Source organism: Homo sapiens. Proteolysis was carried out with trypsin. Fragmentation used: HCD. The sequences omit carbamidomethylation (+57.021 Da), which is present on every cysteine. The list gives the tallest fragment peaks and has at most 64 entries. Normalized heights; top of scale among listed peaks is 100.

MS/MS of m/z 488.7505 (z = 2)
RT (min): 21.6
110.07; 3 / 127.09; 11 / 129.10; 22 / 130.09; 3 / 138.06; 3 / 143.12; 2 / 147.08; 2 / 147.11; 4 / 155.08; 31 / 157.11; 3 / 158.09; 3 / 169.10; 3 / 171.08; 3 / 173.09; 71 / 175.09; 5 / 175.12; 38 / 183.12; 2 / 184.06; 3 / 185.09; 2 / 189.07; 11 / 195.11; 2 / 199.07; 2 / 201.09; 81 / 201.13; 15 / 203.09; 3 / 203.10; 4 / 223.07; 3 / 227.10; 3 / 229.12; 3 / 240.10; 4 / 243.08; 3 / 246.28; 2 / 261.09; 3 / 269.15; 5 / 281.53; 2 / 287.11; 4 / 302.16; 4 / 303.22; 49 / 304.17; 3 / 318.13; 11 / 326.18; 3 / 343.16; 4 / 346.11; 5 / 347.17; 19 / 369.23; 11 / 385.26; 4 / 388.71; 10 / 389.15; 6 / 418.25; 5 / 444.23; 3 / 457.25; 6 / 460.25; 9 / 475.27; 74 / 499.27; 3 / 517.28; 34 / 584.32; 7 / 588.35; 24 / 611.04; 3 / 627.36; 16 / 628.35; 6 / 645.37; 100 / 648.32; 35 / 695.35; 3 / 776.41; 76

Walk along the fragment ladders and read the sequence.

Precursor record: m/z 488.7505 | charge 2+ | neutral mass 975.486 Da.

y series | from C-terminus | start H2O + H+ (19.018):
y1 147.11: +128.09 = K
y2 303.22: +156.11 = R
y3 418.25: +115.03 = D
y4 475.27: +57.02 = G
y5 588.35: +113.08 = L/I
y6 645.37: +57.02 = G
y7 776.41: +131.04 = M
From the final y ion to the full peptide (MH+): 200.08 = a gap that may be A + E (this step gives no order)

Stepping through the b ions from the N-terminus, beginning from a proton (1.007):
b2 201.09: +200.08 = a gap that may be A + E (this step gives no order)
b4 389.15: +188.06 = a gap that may be G + M, or S + T (this step gives no order)

That gives {200.08}MGLGDRK; these steps do not settle the rest. L = Leu or Ile.

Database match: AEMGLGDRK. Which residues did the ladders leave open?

200.08 Da is AE, whose residues add up to 200.080.
Calculated mass 975.481 Da; observed 975.486 Da.

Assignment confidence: 99%
Peak assignments:
147.11	y1
303.22	y2
418.25	y3
475.27	y4
588.35	y5
645.37	y6
776.41	y7
388.71	y7 2+
201.09	b2
389.15	b4
129.10	y1-H2O
130.09	y1-NH3
457.25	y4-H2O
627.36	y6-H2O
444.23	y8-H2O 2+
173.09	a2
189.07	int. MG
243.08	int. EM-H2O
261.09	int. EM
302.16	int. MGL
343.16	int. GLGD